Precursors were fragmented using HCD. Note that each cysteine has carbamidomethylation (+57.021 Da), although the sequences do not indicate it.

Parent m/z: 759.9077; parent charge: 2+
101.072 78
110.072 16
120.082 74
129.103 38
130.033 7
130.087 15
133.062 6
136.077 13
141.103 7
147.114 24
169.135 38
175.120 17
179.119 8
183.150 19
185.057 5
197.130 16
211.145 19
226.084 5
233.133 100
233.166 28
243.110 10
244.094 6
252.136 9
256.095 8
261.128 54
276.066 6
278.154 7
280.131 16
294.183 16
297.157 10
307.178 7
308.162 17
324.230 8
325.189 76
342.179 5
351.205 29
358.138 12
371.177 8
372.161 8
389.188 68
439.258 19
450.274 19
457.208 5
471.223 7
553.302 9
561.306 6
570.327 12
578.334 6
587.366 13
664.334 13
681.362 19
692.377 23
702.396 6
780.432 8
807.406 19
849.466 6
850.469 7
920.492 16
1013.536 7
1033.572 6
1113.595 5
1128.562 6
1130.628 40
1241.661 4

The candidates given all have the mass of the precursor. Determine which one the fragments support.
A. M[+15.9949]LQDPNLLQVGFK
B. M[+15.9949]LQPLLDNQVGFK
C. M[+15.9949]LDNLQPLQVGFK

Best fit: B
Matched b and y ion counts: 8 for A, 12 for B and 6 for C.

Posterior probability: 99%
Fragment assignments:
- 147.114: y1
- 294.183: y2
- 351.205: y3
- 450.274: y4
- 578.334: y5
- 692.377: y6
- 807.406: y7
- 920.492: y8
- 1033.572: y9
- 1130.628: y10
- 261.128: b2
- 389.188: b3
- 129.103: y1-H2O
- 130.087: y1-NH3
- 561.306: y5-NH3
- 1113.595: y10-NH3
- 1241.661: y11-NH3
- 197.130: b2-CH4SO
- 325.189: b3-CH4SO
- 371.177: b3-H2O
- 372.161: b3-NH3
- 233.133: a2
- 183.150: internal PL-CO
- 211.145: internal PL
- 243.110: internal NQ
- 324.230: internal PLL
- 342.179: internal NQV
- 358.138: internal DNQ
- 439.258: internal PLLD
- 457.208: internal DNQV
- 471.223: internal LDNQ
- 553.302: internal PLLDN
- 681.362: internal PLLDNQ
- 101.072: Imm-Q
- 120.082: Imm-F